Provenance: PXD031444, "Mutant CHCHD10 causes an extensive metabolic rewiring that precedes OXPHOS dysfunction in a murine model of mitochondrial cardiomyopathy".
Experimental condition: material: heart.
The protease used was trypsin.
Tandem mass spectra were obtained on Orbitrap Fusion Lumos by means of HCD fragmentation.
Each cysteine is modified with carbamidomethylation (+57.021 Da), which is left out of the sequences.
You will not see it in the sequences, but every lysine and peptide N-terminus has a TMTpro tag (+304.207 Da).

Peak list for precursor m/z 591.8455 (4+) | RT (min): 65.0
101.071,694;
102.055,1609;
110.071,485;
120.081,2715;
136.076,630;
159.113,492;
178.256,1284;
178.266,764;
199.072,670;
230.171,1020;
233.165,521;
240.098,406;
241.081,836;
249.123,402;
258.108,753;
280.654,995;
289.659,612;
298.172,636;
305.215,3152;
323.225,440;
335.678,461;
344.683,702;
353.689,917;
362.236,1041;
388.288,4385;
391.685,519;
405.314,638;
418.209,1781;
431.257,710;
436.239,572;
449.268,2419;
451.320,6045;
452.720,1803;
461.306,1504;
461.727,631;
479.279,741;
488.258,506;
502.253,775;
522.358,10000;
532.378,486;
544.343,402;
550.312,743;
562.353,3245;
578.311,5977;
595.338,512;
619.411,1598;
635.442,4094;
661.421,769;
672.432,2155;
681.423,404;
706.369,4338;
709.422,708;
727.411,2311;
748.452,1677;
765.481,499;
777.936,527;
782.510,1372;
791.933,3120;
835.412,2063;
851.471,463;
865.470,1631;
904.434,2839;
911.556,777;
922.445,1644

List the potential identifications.
GSEQESVKEFLAK
How sure: high

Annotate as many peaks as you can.
y1 +K	451.32
y2 +A	522.36
y3 +L	635.44
y4 +F	782.51
y5 +E	911.56
y6^2+ +K	672.43
y8^2+ +SV	765.48
b1 +G	362.24
b2 +S	449.27
b3 +E	578.31
b4 +Q	706.37
b5 +E	835.41
b6 +S	922.45
b8^2+ +VK	727.41
b9^2+ +E	791.93
b10^2+ +F	865.47
b2-H2O	431.26
b6-H2O	904.43
a3	550.31
int. EQ-H2O	240.10
int. EQ	258.11
int. VK	532.38
int. KE-H2O	544.34
int. KE	562.35
int. SVK	619.41
int. VKE	661.42
int. KEF	709.42
int. ESVK	748.45
imm(Q)	101.07
imm(E)	102.06
imm(F)	120.08
cleaved tag	305.22

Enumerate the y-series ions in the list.
y1, y2, y3, y4, y5, y6 and y8.